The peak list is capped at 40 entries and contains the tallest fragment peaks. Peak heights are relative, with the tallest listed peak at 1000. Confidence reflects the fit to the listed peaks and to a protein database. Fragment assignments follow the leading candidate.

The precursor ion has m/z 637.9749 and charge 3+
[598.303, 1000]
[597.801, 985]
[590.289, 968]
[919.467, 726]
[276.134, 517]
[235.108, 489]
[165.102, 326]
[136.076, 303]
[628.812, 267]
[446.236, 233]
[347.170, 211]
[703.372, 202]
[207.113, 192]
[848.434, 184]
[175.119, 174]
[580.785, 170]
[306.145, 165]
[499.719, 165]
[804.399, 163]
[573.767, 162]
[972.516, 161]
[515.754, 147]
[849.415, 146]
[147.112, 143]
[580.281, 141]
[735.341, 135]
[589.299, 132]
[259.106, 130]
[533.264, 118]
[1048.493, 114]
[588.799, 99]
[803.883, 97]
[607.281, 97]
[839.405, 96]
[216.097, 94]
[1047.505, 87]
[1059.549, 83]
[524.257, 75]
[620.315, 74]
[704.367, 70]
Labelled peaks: 590.289 y6; 235.108 b2; 136.076 imm(Y); 446.236 y4; 703.372 y7; 207.113 a2; 175.119 y1; 306.145 b3; 533.264 y5; 1048.493 y11-NH3; 803.883 y16²⁺; 839.405 y17²⁺; 1047.505 y11-H2O; 524.257 y11-H2O²⁺
Putative peptide: YAAPDKNSSSSTIGSPSSR
How sure: 90%
Formula: C78H126N24O32 | Precursor error: +3.1 ppm | Residues the ladder does not order: Y1-A2, P4-T12, P16-S18

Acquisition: Species listed for the study: Homo sapiens and Mus musculus. The protein sample was treated with trypsin for digestion. Data acquired on Q Exactive.